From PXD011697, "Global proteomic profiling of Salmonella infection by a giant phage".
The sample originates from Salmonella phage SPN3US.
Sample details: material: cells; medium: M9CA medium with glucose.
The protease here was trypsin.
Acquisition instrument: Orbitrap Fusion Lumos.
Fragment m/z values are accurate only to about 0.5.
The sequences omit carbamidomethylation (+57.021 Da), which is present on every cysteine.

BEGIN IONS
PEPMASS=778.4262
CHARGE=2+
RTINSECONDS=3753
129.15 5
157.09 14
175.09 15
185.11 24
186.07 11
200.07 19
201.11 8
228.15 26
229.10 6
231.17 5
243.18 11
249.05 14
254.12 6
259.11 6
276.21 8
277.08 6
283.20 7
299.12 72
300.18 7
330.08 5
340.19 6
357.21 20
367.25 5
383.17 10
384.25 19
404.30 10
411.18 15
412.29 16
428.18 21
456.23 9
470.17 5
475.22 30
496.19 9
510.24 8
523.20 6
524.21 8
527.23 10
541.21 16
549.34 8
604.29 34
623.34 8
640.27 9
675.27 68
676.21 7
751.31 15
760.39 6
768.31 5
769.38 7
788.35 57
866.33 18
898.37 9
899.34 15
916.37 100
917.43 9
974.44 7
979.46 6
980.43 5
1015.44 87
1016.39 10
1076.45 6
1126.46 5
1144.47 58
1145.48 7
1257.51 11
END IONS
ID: IANLEVQLAEAQTR
Assignment confidence: 99%
PTMs: none; Calculated monoisotopic mass: 1554.8366 Da; Precursor error: +0.8 ppm; Bond coverage: 12 of 13; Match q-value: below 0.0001; Residues whose order the peaks leave open: I1-A2
Fragment annotation:
157.09 a2 or y1-H2O
175.09 y1
185.11 b2
259.11 y2-NH3
276.21 y2
299.12 b3
384.25 a4
404.30 y3
412.29 b4
475.22 y4
523.20 b5-H2O
524.21 b5-NH3
541.21 b5
604.29 y5
623.34 b6-NH3
640.27 b6
675.27 y6
676.21 y6 iso1
751.31 b7-NH3
768.31 b7
769.38 precursor-H2O(2+)
788.35 y7
898.37 y8-H2O
899.34 y8-NH3
916.37 y8
917.43 y8 iso1
1015.44 y9
1016.39 y9 iso1
1126.46 y10-H2O
1144.47 y10
1145.48 y10 iso1
1257.51 y11